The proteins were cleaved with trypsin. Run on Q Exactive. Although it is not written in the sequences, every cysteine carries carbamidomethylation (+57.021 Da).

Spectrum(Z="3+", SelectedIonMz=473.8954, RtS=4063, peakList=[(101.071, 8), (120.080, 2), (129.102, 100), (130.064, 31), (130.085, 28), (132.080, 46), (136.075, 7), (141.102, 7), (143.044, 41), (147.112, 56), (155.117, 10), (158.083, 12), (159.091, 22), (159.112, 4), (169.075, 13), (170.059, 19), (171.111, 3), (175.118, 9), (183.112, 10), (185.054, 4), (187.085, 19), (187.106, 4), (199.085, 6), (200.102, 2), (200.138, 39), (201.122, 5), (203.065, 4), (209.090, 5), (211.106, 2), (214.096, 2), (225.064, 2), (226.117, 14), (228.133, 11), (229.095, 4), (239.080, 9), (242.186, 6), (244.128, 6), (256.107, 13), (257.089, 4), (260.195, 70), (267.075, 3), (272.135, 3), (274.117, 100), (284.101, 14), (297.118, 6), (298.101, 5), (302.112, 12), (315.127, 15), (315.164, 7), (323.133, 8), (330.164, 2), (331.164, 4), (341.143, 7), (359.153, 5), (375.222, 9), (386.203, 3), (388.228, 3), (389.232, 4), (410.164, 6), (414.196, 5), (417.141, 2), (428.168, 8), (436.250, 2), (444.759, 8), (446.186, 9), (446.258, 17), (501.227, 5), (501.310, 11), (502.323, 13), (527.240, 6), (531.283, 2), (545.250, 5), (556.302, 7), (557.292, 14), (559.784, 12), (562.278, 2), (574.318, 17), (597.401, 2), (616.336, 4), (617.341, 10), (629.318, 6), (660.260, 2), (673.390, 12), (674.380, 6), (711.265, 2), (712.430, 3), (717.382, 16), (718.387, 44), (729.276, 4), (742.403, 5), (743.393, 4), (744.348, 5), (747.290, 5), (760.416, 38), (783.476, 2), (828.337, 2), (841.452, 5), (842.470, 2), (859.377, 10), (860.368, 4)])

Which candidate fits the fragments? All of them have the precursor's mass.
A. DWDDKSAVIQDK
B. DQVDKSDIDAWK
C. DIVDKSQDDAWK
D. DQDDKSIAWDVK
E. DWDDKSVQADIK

Answer E: DWDDKSVQADIK.

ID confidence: confident, 99%
Explained peaks: 101.071: imm. Q, 129.102: y1-18, 130.085: y1-17, 147.112: y1, 159.091: imm. W, 242.186: y2-18, 260.195: y2, 274.117: a2, 284.101: b2-18, 302.112: b2, 315.127: QAD internal, 315.164: SVQ internal, 359.153: DDK internal, 375.222: y3, 386.203: SVQA internal, 414.196: VQAD internal, 417.141: b3, 444.759: y8^2, 446.186: DDKS internal, 446.258: y4, 556.302: y5-18, 557.292: y5-17, 559.784: y10^2, 574.318: y5, 660.260: b5, 673.390: y6, 729.276: b6-18, 742.403: y7-18, 743.393: y7-17, 747.290: b6, 760.416: y7